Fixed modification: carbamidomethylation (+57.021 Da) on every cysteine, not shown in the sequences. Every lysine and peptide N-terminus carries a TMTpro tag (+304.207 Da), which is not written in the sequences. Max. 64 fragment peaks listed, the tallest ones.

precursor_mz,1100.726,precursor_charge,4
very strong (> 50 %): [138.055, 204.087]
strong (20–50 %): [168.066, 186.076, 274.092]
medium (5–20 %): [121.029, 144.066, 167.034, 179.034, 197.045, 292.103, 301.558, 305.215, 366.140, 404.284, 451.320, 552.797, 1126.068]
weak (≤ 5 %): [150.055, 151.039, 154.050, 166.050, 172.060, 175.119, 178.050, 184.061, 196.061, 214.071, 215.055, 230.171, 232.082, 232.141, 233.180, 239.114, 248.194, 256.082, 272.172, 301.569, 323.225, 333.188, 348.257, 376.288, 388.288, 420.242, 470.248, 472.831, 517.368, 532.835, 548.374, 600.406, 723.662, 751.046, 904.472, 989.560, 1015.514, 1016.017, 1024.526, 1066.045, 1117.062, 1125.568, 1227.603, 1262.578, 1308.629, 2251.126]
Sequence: VLTNQESPYQNHTGR, glycosylated (about 2352 Da of glycan, composition uncertain)
Assignment confidence: 90%
Observed mass: 4398.875 Da
Peak assignments: oxonium HexNAc fragment at 138.055 | oxonium HexNAc at 204.087 | oxonium NeuAc-H2O at 274.092 | oxonium HexNAc-2H2O at 168.066 | oxonium HexNAc-H2O at 186.076 | oxonium HexHexNAc at 366.140 | Y1^2 at 1126.068 | oxonium NeuAc at 292.103 | oxonium HexNAc fragment at 144.066 | b1 at 404.284 | cleaved tag at 305.215 | b2 at 517.368 | Y0^2 at 1024.526 | Y2^2 at 1227.603 | Y1 at 2251.126 | b6 at 989.560 | y4 at 470.248 | y1 at 175.119 | a1 at 376.288 | Y1^3 at 751.046 | Y3^2 at 1308.629 | y3 at 333.188 | internal HT at 239.114 | b3-H2O at 600.406 | y2 at 232.141

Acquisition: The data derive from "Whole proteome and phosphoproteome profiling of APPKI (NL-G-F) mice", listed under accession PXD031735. The sample derives from Mus musculus. Conditions of this sample: material: brain. The enzyme used for digestion was trypsin. MS2 spectra: HCD, acquired on Q Exactive HF.